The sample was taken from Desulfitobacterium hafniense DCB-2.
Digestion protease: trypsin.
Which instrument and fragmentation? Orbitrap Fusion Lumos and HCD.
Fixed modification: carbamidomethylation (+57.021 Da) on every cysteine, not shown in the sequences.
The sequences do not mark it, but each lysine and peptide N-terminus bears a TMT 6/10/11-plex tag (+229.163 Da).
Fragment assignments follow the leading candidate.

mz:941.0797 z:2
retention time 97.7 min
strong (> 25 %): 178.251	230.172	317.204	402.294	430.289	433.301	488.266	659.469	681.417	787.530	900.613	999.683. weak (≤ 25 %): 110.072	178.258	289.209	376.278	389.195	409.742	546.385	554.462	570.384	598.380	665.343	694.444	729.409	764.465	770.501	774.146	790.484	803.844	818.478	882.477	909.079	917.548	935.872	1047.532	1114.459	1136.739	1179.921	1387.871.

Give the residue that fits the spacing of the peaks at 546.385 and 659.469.
The gap is 113.084, which matches leucine or isoleucine (L/I), residue mass 113.084.

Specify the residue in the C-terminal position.
Lysine (K)

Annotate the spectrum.
- imm. H, 110.072
- tag ion, 230.172
- a1, 289.209
- b1, 317.204
- y1, 376.278
- a2, 402.294
- b2, 430.289
- y2, 433.301
- y3, 546.385
- a4, 570.384
- b4, 598.380
- y4, 659.469
- b5-CH4SO, 681.417
- y5-NH3, 770.501
- y5, 787.530
- b6-CH4SO, 818.478
- b6, 882.477
- y6, 900.613
- precursor-CH4SO 2+, 909.079
- b7-CH4SO, 917.548
- y7, 999.683
- y8, 1136.739
- y11-CH4SO, 1387.871

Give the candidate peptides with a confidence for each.
SIPAM(ox)HVIQLLGK
Confidence: 0.99
Close rivals: none close

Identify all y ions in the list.
y1, y2, y3, y4, y5, y6, y7 and y8.

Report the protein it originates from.
Cysteine-rich domain-containing protein (Dhaf_3259, B8G1M5), residues 226 to 238.